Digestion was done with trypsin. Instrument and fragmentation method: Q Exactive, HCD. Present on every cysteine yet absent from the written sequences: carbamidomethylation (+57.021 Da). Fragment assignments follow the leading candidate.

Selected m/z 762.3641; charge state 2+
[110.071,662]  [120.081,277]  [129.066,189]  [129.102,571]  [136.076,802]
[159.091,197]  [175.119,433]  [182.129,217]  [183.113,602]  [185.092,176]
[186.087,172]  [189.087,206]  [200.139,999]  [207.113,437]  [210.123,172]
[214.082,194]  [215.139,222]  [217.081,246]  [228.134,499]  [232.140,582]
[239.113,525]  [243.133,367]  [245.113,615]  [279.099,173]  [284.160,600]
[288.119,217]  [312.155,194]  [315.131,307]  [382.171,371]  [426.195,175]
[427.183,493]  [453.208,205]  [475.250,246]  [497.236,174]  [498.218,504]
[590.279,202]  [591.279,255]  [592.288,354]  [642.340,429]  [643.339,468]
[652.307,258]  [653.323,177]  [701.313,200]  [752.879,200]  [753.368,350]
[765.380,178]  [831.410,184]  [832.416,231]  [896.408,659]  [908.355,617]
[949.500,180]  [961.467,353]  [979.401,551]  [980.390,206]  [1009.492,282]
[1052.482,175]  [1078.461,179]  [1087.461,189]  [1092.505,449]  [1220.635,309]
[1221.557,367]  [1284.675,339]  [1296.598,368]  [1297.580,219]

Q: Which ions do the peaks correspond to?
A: 200.139 (a2) | 110.071 (H immonium) | 896.408 (y8) | 245.113 (y2) | 498.218 (b5-NH3) | 228.134 (b2) | 427.183 (b4-NH3) | 382.171 (y3) | 1296.598 (y12) | 753.368 (precursor-H2O++) | 1009.492 (y9) | 288.119 (internal TDA) | 453.208 (y4) | 312.155 (b3-NH3) | 653.323 (y6) | 426.195 (b4-H2O) | 497.236 (b5-H2O) | 210.123 (b2-H2O)

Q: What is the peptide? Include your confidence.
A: QVTDAIDQSLAHPE
Confidence in the match: probable
Runners-up: nothing close

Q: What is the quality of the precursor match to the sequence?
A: Error in ppm: -8.3 (calculated m/z 762.3705).

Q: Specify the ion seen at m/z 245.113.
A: m/z 245.113 represents y2, namely the last 2 residues (PE), charge 1+.

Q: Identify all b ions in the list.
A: b2.

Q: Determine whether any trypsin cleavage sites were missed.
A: There are none.